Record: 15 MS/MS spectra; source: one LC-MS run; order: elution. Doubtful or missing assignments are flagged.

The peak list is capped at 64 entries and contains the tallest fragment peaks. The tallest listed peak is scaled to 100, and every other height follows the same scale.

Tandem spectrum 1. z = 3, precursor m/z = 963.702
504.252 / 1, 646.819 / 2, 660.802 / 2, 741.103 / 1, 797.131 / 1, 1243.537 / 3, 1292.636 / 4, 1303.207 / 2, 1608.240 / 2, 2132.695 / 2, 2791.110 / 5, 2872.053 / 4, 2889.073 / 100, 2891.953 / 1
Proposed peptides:
  GSGGGQGSNGQGSSSHSSGGNQC[+57.0215]S[+79.9663]GEGQGSR (less likely)
  GSGGGQGSNGQGSSSHSS[+79.9663]GGNQC[+57.0215]SGEGQGSR (less likely)
  GSGGGQGSNGQGSSSHS[+79.9663]SGGNQC[+57.0215]SGEGQGSR (less likely)
  GSGGGQGSNGQGSSS[+79.9663]HSSGGNQC[+57.0215]SGEGQGSR (less likely)
Peak annotations under the best match: y5 (504.252); precursor (2889.073)

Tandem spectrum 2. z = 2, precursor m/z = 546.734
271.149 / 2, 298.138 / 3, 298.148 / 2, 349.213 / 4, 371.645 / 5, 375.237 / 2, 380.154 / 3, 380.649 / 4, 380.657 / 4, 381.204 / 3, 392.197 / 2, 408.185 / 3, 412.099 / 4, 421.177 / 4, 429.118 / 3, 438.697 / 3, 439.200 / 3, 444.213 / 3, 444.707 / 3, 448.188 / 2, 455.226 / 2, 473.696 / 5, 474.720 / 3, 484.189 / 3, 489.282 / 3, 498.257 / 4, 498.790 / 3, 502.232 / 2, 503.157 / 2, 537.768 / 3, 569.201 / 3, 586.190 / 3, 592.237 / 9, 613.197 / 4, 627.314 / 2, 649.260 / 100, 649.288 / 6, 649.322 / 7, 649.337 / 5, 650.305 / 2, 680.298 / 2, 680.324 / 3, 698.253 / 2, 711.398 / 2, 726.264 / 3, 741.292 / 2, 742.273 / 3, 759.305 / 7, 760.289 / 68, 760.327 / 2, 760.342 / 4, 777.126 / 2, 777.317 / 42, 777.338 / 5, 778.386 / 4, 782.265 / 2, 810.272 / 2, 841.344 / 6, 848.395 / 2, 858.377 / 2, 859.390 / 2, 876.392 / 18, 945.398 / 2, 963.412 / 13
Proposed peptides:
  ESVQGY[+79.9663]TTK (almost certain)
PTMs: phosphorylation on Y6
Formula: C43H70N11O20P
Bonds covered: 6 of 8
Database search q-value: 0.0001
Peak annotations: b3-H2O (298.138); y3 (349.213); y6-H2O^2 (380.154); y6-NH3^2 (380.649); internal QGY[+79.9663] (429.118); y7^2 (438.697); b4 (444.213); y8-NH3^2 (473.696); internal GY[+79.9663]TT (503.157); y4 (592.237); y5 (649.260); y6-H2O (759.305); y6-NH3 (760.289); y6 (777.317); y7-H2O (858.377); y7 (876.392); y8-H2O (945.398); y8 (963.412)

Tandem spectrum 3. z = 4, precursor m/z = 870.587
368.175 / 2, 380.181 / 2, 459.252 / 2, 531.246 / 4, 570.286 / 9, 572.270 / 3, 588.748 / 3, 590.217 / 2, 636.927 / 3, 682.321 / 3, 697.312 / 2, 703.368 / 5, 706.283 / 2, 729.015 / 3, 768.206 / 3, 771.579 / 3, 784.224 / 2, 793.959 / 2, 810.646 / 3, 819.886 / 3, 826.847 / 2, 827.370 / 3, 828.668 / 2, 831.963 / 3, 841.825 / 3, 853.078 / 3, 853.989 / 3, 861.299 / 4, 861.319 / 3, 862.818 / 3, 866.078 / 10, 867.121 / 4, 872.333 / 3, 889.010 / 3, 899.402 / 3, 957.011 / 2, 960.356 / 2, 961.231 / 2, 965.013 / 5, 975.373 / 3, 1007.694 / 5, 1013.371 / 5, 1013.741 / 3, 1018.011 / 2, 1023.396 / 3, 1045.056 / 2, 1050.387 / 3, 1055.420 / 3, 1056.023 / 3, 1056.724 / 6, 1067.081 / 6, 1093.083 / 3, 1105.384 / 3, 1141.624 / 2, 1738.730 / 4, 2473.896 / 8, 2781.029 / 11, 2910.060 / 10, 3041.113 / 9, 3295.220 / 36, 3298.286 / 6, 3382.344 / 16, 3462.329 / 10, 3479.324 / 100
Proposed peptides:
  ALEQQEAESDSS[+79.9663]DTEEKDDDDDDEEDVGKR (less likely)
  ALEQQEAES[+79.9663]DSSDTEEKDDDDDDEEDVGKR (less likely)
  ALEQQEAESDS[+79.9663]SDTEEKDDDDDDEEDVGKR (less likely)
  ALEQQEAESDSSDT[+79.9663]EEKDDDDDDEEDVGKR (less likely)
Peak annotations under the best match: b5 (570.286); y16^3 (636.927); y6 (703.368); y21^3 (831.963); precursor-H2O^4 (866.078); b8 (899.402); y26^3 (1013.371); y24 (2781.029); y25 (2910.060); y28 (3295.220); precursor (3479.324)

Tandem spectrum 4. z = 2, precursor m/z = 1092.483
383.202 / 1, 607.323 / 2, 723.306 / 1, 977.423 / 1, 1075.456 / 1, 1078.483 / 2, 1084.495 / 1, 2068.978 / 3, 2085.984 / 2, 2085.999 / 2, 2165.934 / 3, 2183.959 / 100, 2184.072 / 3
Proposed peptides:
  IQAAAST[+79.9663]PTNATAASDANTGDR (about even)
  IQAAAS[+79.9663]TPTNATAASDANTGDR (less likely)
Peak annotations under the best match: b7 (723.306); y10 (977.423); y11 (1078.483); precursor (2183.959)

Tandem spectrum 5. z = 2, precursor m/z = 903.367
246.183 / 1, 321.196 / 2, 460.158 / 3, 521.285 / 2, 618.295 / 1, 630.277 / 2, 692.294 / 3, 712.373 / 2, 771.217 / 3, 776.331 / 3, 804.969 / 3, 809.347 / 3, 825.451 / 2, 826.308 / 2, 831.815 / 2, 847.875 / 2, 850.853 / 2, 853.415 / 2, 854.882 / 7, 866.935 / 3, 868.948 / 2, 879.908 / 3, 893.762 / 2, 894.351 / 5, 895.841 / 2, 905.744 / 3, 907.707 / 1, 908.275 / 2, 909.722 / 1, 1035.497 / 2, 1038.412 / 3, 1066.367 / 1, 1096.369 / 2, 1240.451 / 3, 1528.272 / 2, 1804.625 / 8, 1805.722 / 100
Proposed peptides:
  GVY[+79.9663]QY[+79.9663]HWQSHNVK (highly likely)
PTMs: phosphorylation on Y3 and phosphorylation on Y5
Formula: C76H106N22O26P2
Bonds covered: 4 of 12
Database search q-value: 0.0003
Peak annotations: y2 (246.183); y6 (712.373); b5 (771.217); precursor-H2O^2 (894.351); b6 (908.275); precursor (1805.722)

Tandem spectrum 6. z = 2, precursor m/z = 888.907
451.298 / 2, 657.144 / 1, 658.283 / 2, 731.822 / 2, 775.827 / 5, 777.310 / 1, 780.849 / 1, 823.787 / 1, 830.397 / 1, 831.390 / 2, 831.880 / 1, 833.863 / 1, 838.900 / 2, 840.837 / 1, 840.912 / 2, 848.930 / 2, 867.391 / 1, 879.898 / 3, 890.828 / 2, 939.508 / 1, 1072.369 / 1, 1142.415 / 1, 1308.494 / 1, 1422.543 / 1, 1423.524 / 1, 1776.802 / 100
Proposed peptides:
  LIKNNASTDY[+79.9663]DLSDK (more likely than not)
  LIKNNAS[+79.9663]TDYDLSDK (less likely)
  LIKNNAST[+79.9663]DYDLSDK (less likely)
Peak annotations under the best match: b4-H2O (451.298); b11^2 (658.283); y13^2 (775.827); precursor-H2O^2 (879.898); y11 (1308.494); y12 (1422.543); precursor (1776.802)

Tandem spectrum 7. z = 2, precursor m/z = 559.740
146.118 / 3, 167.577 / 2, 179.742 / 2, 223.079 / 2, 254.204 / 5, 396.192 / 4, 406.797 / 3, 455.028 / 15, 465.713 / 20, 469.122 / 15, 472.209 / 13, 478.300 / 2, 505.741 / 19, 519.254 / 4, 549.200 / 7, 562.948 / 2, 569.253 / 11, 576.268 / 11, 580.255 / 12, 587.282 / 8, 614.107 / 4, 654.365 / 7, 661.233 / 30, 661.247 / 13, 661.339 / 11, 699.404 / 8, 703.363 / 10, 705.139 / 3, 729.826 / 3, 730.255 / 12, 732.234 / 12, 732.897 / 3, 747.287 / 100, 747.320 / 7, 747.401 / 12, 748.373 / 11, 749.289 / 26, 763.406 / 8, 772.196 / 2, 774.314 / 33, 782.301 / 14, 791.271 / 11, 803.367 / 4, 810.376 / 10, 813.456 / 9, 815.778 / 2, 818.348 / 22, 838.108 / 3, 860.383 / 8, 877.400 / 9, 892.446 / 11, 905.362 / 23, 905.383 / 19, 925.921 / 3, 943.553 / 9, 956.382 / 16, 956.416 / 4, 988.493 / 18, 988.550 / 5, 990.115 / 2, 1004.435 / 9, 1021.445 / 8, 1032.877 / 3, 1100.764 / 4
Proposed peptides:
  NVMLENY[+79.9663]R (highly likely)
PTMs: phosphorylation on Y7
Formula: C44H72N13O17PS
Bonds covered: 5 of 7
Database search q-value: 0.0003
Peak annotations: b5 (587.282); y4 (661.233); y5 (774.314); y6 (905.362); y7 (1004.435)

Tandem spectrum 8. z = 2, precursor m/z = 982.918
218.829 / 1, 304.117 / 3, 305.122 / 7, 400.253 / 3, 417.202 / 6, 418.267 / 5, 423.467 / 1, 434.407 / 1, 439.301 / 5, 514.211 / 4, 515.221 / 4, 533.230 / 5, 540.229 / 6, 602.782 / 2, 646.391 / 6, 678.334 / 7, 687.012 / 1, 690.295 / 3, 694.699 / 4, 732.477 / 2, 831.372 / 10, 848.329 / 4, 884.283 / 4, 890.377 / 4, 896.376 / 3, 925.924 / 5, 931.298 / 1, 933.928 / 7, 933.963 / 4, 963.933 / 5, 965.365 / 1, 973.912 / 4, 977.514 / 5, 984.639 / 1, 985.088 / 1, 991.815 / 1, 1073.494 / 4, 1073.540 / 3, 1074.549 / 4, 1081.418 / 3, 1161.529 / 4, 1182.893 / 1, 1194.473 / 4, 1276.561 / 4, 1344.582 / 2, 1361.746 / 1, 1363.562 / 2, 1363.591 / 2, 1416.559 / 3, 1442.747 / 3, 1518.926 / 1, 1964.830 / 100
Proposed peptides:
  SSELDASDSSSSS[+79.9663]NLSLAK (less likely)
  SSELDASDSSSS[+79.9663]SNLSLAK (less likely)
  SSELDASDSSS[+79.9663]SSNLSLAK (less likely)
  SSELDASDSS[+79.9663]SSSNLSLAK (less likely)
Peak annotations under the best match: b3 (304.117); y4-H2O (400.253); b4 (417.202); y4 (418.267); b5-H2O (514.211); b7 (690.295); y16^2 (831.372); precursor-H3PO4^2 (933.928); precursor-H2O^2 (973.912); y10 (1073.494); y13-H2O (1344.582)

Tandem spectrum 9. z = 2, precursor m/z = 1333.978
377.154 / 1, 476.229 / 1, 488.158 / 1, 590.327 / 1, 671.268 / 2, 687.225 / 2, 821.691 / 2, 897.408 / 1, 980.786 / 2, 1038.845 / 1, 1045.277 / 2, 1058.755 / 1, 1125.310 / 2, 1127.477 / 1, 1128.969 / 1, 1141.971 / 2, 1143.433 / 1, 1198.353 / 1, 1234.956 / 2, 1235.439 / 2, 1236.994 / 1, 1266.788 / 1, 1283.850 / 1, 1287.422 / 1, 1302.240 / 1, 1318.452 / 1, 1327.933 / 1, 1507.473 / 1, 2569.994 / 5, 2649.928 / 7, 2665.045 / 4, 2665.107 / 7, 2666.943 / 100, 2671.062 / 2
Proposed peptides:
  [-17.0265]-QQHVISTEEGDMMETNS[+79.9663]T[+79.9663]DDEK (less likely)
  [-17.0265]-QQHVISTEEGDMMET[+79.9663]NST[+79.9663]DDEK (less likely)
Peak annotations under the best match: b3 (377.154); b4 (476.229); y5 (687.225); y9 (1198.353); precursor (2666.943)

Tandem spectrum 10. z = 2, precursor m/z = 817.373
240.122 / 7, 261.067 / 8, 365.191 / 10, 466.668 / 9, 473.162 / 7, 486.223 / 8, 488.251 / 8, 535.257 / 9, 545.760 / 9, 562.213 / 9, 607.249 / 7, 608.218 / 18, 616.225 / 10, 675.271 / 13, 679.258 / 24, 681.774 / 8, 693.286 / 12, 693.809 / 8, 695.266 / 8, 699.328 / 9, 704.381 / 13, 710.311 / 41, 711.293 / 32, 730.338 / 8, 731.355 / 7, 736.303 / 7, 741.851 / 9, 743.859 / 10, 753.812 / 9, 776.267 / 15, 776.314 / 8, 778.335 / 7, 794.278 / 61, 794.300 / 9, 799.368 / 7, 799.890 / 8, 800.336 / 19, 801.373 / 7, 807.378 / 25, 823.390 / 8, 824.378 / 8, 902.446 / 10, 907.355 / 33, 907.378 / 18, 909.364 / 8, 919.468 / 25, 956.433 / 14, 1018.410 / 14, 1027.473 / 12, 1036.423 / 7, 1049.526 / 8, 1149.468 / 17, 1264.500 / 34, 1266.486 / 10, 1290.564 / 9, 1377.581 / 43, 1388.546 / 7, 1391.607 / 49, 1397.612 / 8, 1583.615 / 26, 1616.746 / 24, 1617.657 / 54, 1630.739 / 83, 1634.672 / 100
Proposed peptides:
  ELT[+79.9663]YQNTDLSEIK (more likely than not)
  ELTY[+79.9663]QNTDLSEIK (less likely)
Peak annotations under the best match: y6 (704.381); y12-H2O^2 (743.859); y8-NH3 (902.446); y8 (919.468); y11 (1391.607)

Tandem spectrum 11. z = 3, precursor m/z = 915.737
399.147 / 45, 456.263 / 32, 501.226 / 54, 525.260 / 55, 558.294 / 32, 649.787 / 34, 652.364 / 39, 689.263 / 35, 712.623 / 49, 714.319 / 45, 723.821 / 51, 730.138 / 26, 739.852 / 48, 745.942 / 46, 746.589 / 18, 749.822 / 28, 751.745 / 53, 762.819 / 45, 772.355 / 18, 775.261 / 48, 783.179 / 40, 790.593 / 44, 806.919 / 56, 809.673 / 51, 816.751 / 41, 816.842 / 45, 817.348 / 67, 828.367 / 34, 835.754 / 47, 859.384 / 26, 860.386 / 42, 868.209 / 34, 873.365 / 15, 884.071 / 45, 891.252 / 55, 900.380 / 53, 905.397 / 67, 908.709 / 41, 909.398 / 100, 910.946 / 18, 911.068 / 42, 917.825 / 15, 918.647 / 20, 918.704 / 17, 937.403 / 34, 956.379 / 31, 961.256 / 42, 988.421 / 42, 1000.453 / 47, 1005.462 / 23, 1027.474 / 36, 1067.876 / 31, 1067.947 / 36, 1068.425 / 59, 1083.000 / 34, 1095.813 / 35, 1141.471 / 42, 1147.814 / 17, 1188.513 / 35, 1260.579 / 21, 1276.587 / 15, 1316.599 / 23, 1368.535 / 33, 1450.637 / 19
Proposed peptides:
  ASGKVDPTY[+79.9663]GLESSC[+57.0215]IAGTGPDEPEK (about even)
Peak annotations: b6 (558.294); b12^2 (649.787); y6 (714.319); b15^2 (816.842); b15^2+i (817.348); b16^2 (873.365); b17-NH3^2 (900.380); b18^2 (937.403); y10 (1000.453)

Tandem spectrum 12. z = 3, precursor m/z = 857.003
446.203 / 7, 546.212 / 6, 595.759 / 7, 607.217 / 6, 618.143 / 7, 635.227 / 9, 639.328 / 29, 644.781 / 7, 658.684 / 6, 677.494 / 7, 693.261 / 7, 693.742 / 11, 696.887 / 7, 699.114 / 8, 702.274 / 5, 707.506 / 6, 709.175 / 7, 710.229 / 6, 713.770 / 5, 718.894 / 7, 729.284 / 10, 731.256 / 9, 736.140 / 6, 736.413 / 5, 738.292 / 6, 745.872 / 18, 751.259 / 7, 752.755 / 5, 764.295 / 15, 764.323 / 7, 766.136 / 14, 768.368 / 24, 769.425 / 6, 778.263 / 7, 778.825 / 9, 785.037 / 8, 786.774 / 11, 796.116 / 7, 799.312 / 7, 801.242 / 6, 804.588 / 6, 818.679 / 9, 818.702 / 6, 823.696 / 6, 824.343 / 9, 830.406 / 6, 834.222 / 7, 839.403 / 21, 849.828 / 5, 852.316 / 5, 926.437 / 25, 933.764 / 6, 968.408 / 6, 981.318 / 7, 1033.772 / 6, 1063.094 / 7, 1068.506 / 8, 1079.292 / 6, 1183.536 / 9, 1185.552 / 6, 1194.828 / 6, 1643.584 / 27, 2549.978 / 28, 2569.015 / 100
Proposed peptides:
  TATC[+57.0215]HS[+79.9663]SSS[+79.9663]PPIDAASAEPYGFR (less likely)
  TATC[+57.0215]HSS[+79.9663]SS[+79.9663]PPIDAASAEPYGFR (less likely)
  TATC[+57.0215]HS[+79.9663]S[+79.9663]SSPPIDAASAEPYGFR (less likely)
  T[+79.9663]ATC[+57.0215]HSSSS[+79.9663]PPIDAASAEPYGFR (less likely)
Peak annotations under the best match: y5 (639.328); b12^2 (693.742); b13-H3PO4^2 (702.274); y14^2 (745.872); b13^2 (751.259); y6 (768.368); b14^2 (786.774); precursor-H3PO4^3 (824.343); y7 (839.403); y8 (926.437); b9-H3PO4 (981.318); y10 (1068.506); b9 (1079.292); y11 (1183.536); b15 (1643.584); precursor (2569.015)

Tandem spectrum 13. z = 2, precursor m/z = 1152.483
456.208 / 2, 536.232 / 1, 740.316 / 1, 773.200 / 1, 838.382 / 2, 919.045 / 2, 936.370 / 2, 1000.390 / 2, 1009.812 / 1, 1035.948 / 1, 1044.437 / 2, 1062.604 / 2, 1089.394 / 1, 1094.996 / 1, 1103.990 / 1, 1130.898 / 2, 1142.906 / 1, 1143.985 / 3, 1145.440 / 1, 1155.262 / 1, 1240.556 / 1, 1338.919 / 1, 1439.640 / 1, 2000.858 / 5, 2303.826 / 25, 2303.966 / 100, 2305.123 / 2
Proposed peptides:
  ESSPTS[+79.9663]PVAETEGTIMEESSR (about even)
  ESSPT[+79.9663]SPVAETEGTIMEESSR (less likely)
Peak annotations under the best match: b9-H3PO4 (838.382); b9 (936.370); y19-NH3^2 (1035.948); y19^2 (1044.437); precursor-NH3^2 (1143.985); y13 (1439.640); y18 (2000.858); precursor (2303.966)

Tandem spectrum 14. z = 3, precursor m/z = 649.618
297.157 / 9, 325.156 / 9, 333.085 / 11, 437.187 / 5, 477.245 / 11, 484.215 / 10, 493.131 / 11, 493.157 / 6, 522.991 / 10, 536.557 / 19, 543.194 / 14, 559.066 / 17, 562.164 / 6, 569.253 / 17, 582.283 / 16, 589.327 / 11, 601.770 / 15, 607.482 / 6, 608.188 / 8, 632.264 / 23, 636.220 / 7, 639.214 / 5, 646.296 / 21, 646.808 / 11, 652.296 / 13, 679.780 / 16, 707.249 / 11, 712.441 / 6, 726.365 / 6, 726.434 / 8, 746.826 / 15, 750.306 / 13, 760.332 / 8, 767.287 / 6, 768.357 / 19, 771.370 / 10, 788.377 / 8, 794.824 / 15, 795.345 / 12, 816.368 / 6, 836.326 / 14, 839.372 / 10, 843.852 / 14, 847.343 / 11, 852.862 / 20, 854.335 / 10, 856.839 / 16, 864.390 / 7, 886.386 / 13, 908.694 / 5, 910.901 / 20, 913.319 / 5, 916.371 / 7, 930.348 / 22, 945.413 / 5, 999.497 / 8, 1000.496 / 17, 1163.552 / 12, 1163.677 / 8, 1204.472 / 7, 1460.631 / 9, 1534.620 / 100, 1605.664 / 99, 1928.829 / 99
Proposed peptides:
  QNVAY[+79.9663]EYLC[+57.0215]HLEEAK (highly likely)
PTMs: phosphorylation on Y5 and carbamidomethylation on C9
Formula: C82H124N21O30PS
Bonds covered: 8 of 14
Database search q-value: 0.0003
Peak annotations: b3-NH3 (325.156); y5 (589.327); b5-NH3 (639.214); y10^2 (646.296); y6 (726.365); b6-H2O (767.287); y12-NH3^2 (794.824); y13-H2O^2 (843.852); y13^2 (852.862); b13-NH3^2 (856.839); y7 (886.386); b7-H2O (930.348); y8 (999.497); y11 (1534.620); y12 (1605.664)

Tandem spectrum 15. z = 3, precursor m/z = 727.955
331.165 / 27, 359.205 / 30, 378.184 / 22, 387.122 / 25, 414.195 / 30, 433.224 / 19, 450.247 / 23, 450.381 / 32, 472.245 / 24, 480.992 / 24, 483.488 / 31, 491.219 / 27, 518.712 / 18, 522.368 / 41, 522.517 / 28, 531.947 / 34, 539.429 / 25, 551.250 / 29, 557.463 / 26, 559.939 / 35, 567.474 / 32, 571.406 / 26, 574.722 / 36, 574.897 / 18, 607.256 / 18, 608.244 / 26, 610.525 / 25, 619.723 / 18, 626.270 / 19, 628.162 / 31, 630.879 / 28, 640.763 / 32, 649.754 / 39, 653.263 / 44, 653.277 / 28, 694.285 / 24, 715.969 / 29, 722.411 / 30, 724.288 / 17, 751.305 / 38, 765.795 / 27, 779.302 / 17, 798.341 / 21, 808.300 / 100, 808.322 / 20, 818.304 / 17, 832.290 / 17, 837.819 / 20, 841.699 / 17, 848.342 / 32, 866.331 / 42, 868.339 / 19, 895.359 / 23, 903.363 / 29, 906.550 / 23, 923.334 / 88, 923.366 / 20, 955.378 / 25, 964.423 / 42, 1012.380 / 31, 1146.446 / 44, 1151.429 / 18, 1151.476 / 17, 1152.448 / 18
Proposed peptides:
  SAAEMYGSSFDLDY[+79.9663]DFQR (highly likely)
PTMs: phosphorylation on Y14
Formula: C92H129N22O36PS
Bonds covered: 8 of 17
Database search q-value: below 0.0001
Peak annotations: y3-NH3 (433.224); y3 (450.247); internal FDLD (491.219); y7^2 (518.712); y9-H2O^2 (640.763); y9^2 (649.754); b6 (653.263); b8-H2O (779.302); y5 (808.300); y13-H2O^2 (837.819); b9-H2O (866.331); y14-H2O^2 (903.363); y6 (923.334); y16^2 (1012.380); b11 (1146.446); y8 (1151.429)

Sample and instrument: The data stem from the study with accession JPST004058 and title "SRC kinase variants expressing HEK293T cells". The biological source of the sample is Homo sapiens. Conditions of this sample: strain: HEK293T; material: cell lysate; extract: TiO2 phosphopeptide enrichment. Protease: trypsin.